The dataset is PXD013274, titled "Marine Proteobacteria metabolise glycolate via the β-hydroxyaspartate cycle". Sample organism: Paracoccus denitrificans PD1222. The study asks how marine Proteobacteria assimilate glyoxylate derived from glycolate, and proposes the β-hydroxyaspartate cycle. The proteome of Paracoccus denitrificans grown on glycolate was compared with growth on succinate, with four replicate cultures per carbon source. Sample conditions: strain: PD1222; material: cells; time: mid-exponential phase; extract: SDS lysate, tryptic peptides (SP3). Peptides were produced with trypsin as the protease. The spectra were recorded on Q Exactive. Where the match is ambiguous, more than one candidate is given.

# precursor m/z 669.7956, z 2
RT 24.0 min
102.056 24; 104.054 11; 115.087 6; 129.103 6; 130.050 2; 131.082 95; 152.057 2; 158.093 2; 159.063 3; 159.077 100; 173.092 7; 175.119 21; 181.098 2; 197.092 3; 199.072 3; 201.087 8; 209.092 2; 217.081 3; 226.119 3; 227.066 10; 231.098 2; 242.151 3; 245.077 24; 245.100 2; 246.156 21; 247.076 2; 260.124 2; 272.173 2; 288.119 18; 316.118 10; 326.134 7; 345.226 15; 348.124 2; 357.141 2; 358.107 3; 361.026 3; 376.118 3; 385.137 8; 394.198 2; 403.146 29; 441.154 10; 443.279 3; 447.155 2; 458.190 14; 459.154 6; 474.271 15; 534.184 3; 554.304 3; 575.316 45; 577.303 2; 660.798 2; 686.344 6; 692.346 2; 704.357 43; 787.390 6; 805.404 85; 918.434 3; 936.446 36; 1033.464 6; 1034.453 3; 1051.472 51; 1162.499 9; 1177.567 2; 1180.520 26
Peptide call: SAEDMTETEVAR
Probability: 99%
Chemical formula: C52H87N15O24S
Monoisotopic mass: 1337.5769 Da
Precursor error: -0.2 ppm
Bond coverage: 10 of 11
Protein: Peptidase M16 domain protein (Pden_4314, A1BA34)
Protein positions: 323-334
Species: Paracoccus denitrificans
Measured neutral mass: 1337.577 Da
Peak labels:
102.056 24 [imm E]; 104.054 11 [imm M]; 115.087 6 [none]; 129.103 6 [none]; 130.050 2 [none]; 131.082 95 [a2]; 152.057 2 [none]; 158.093 2 [y1-NH3]; 159.063 3 [none]; 159.077 100 [b2]; 173.092 7 [int. AE-CO]; 175.119 21 [y1]; 181.098 2 [none]; 197.092 3 [none]; 199.072 3 [none]; 201.087 8 [int. AE]; 209.092 2 [none]; 217.081 3 [int. ED-CO]; 226.119 3 [none]; 227.066 10 [int. ED-H2O]; 231.098 2 [int. TE]; 242.151 3 [none]; 245.077 24 [int. ED]; 245.100 2 [none]; 246.156 21 [y2]; 247.076 2 [int. DM]; 260.124 2 [a3]; 272.173 2 [none]; 288.119 18 [b3]; 316.118 10 [none]; 326.134 7 [none]; 345.226 15 [y3]; 348.124 2 [int. DMT]; 357.141 2 [none]; 358.107 3 [int. EDM-H2O]; 361.026 3 [none]; 376.118 3 [int. EDM]; 385.137 8 [b4-H2O]; 394.198 2 [y7-H2O^2]; 403.146 29 [b4]; 441.154 10 [none]; 443.279 3 [none]; 447.155 2 [int. AEDM]; 458.190 14 [none]; 459.154 6 [none]; 474.271 15 [y4]; 534.184 3 [b5]; 554.304 3 [none]; 575.316 45 [y5]; 577.303 2 [none]; 660.798 2 [none]; 686.344 6 [y6-H2O]; 692.346 2 [none]; 704.357 43 [y6]; 787.390 6 [y7-H2O]; 805.404 85 [y7]; 918.434 3 [y8-H2O]; 936.446 36 [y8]; 1033.464 6 [y9-H2O]; 1034.453 3 [y9-NH3]; 1051.472 51 [y9]; 1162.499 9 [y10-H2O]; 1177.567 2 [none]; 1180.520 26 [y10]